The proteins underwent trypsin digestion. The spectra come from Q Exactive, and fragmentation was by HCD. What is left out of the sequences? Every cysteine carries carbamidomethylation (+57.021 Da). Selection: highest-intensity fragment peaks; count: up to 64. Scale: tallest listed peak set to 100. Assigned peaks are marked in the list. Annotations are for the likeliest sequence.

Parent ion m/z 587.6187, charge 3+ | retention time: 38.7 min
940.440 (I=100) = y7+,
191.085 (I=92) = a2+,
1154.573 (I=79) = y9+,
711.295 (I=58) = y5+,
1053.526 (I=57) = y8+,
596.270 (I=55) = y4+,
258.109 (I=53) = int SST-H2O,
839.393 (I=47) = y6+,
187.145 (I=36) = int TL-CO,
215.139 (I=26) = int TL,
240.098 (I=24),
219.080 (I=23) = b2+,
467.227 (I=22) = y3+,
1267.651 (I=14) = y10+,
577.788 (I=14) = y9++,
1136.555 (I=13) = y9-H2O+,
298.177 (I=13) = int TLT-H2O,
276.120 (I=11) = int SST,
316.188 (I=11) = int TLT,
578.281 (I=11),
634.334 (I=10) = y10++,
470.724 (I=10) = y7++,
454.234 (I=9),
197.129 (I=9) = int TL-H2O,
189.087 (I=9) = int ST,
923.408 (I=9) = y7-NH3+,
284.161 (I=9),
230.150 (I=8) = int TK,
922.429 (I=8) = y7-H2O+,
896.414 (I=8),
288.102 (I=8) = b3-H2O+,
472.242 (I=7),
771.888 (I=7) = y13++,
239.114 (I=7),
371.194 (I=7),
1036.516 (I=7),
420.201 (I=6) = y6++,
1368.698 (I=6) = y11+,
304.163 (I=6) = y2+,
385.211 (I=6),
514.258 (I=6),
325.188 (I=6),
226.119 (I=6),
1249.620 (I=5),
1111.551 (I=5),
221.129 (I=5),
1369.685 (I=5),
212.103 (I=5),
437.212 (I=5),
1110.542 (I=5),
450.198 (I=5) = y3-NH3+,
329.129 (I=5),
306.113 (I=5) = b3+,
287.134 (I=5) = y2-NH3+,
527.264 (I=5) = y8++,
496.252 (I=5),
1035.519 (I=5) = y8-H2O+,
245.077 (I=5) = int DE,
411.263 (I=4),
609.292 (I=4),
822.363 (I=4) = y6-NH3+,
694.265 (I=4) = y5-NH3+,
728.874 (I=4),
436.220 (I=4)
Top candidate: SMSSTLTLTKDEYER - firm, 99%
Modified residues: none; Monoisotopic mass: 1759.8298 Da; Precursor error: +2.5 ppm; Cleavages seen: 12 of 14; Observed mass: 1759.834 Da; Order not fixed by the main ion series: S1-M2, E14-R15